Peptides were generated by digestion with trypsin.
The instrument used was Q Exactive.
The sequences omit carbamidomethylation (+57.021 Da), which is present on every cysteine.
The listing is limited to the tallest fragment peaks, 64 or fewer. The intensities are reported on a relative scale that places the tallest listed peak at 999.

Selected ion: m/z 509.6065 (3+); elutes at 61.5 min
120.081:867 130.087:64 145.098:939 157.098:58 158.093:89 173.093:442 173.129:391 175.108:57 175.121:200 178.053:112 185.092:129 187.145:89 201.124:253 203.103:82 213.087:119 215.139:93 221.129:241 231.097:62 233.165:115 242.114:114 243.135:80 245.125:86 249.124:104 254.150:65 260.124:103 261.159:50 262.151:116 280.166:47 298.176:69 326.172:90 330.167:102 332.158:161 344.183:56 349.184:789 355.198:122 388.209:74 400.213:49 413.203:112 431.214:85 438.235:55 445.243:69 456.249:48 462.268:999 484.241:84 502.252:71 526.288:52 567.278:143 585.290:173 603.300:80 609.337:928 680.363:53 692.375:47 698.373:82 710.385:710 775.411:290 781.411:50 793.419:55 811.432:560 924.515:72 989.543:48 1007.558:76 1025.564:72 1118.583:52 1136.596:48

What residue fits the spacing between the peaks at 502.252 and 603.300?
Observed difference: 101.048. Matching residue: threonine (T). Residue mass: 101.048.

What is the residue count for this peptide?
It contains 14 residues.

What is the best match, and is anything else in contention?
TASLETLTTFLSSR
Probability: 99%

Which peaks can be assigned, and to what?
120.081 -> imm. F, 145.098 -> a2+, 158.093 -> y1-NH3+, 173.093 -> b2+, 173.129 -> int. SL-CO, 175.108 -> int. TT-CO, 175.121 -> y1+, 185.092 -> int. TT-H2O, 187.145 -> int. TL-CO, 201.124 -> int. SL, 203.103 -> int. TT, 213.087 -> int. ET-H2O, 215.139 -> int. TL, 221.129 -> int. TF-CO, 231.097 -> int. ET, 233.165 -> int. FL-CO, 242.114 -> b3-H2O+, 243.135 -> int. LE, 245.125 -> y2-NH3+, 249.124 -> int. TF, 260.124 -> b3+, 261.159 -> int. FL, 262.151 -> y2+, 326.172 -> int. LET-H2O, 330.167 -> int. SLE, 332.158 -> y3-NH3+, 344.183 -> int. LET, 349.184 -> y3+, 355.198 -> b4-H2O+, 431.214 -> int. SLET, 445.243 -> y4-NH3+, 462.268 -> y4+, 484.241 -> b5-H2O+, 502.252 -> b5+, 585.290 -> b6-H2O+, 603.300 -> b6+, 609.337 -> y5+, 692.375 -> y6-H2O+, 698.373 -> b7-H2O+, 710.385 -> y6+, 793.419 -> y7-H2O+, 811.432 -> y7+, 924.515 -> y8+, 1007.558 -> y9-H2O+, 1025.564 -> y9+, 1136.596 -> y10-H2O+

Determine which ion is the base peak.
Peak at m/z 462.268, assigned y4+: the last 4 residues (LSSR), charge 1+.

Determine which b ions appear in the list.
b2, b3, b5 and b6.

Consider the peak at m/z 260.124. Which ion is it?
The peak at m/z 260.124 is the ion b3+, which here means the first 3 residues (TAS), charge 1+.